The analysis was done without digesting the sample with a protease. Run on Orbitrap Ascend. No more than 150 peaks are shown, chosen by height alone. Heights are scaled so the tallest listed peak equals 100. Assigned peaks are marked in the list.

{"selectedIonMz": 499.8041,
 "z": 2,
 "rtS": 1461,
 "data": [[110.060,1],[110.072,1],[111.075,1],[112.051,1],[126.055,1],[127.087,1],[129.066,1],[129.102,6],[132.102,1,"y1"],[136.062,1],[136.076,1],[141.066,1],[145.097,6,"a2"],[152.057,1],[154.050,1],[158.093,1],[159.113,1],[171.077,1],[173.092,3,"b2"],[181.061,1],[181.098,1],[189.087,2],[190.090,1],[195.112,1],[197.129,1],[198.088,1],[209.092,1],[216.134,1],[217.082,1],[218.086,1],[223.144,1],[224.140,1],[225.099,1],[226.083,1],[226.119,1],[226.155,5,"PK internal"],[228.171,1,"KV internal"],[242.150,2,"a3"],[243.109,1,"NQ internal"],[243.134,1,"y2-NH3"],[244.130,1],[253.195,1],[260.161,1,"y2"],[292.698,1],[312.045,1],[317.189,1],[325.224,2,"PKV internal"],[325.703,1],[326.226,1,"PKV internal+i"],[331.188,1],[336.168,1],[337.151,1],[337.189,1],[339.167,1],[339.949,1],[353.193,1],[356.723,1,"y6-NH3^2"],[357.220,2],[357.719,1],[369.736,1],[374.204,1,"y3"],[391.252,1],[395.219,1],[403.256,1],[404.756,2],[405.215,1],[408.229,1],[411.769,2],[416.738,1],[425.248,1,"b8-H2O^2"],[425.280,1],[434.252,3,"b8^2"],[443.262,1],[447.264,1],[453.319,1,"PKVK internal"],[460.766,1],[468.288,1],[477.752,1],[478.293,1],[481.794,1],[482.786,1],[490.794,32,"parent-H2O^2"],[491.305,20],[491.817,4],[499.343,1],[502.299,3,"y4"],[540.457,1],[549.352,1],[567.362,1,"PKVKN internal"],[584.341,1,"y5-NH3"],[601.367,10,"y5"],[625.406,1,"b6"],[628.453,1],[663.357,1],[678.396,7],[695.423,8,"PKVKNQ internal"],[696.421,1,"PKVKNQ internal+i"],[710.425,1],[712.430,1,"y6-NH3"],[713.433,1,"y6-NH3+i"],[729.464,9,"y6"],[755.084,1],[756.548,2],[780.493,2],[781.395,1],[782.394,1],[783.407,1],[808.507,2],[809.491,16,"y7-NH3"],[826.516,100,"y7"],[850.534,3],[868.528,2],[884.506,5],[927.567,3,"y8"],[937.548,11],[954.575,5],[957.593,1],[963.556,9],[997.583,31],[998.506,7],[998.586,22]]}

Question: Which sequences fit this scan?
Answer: ATPKVKNQL - confident

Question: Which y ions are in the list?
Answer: y1, y2, y3, y4, y5, y6, y7 and y8.

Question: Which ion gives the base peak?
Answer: m/z: 826.516 | Ion: y7 | Description: the last 7 residues (PKVKNQL), charge 1+

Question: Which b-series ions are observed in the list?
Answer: b2, b6 and b8.

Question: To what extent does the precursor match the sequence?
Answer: Expected m/z 499.8033; deviation +1.6 ppm.